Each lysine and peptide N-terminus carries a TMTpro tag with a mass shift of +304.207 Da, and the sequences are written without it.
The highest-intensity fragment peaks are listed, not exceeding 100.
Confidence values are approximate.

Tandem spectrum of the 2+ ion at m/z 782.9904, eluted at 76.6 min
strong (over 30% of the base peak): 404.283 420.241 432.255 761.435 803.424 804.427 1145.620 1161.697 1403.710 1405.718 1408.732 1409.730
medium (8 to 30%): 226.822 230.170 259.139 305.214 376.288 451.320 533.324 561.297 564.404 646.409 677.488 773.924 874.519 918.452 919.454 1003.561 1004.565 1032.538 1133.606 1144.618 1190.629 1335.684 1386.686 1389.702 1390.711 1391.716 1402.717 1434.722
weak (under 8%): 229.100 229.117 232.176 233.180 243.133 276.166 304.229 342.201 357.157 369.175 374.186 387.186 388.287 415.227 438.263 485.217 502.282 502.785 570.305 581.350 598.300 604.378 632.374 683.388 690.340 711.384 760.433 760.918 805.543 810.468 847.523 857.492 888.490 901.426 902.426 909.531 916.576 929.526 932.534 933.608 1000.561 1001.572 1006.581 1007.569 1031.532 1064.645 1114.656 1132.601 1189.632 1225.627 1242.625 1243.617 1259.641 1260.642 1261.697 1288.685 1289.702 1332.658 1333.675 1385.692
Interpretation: VPMQQLLK
How sure: secure, 99%
Chemical formula: C59[13C]14H127N13[15N]4O17S; Explained intensity: 18%; Bond coverage: 7 of 7; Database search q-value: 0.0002; Order taken from the database: none
Marked peaks:
cleaved tag	305.214
a1+	376.288
b1+	404.283
y1+	451.320
y2+	564.404
y7++	581.350
a3+	604.378
b3+	632.374
y3+	677.488
b4+	760.433
y4+	805.543
b5+	888.490
y5-NH3+	916.576
y5+	933.608
b6+	1001.572
y6+	1064.645
b7+	1114.656
y7+	1161.697
Likely co-fragmented peptide: DLLDLEEGVTR, 2+, precursor 782.43. Ions: y2+ 276.166, y4+ 432.255, b2+ 533.324, y5+ 561.297, b3+ 646.409, y6+ 690.340, b4+ 761.435, y7+ 803.424, b5+ 874.519, y8+ 918.452, b6+ 1003.561, y9+ 1031.532, b7+ 1132.601, y10+ 1144.618, b8+ 1189.632, b9+ 1288.685

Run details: The peptides come from proteins digested with trypsin. Data acquired on Orbitrap Fusion Lumos.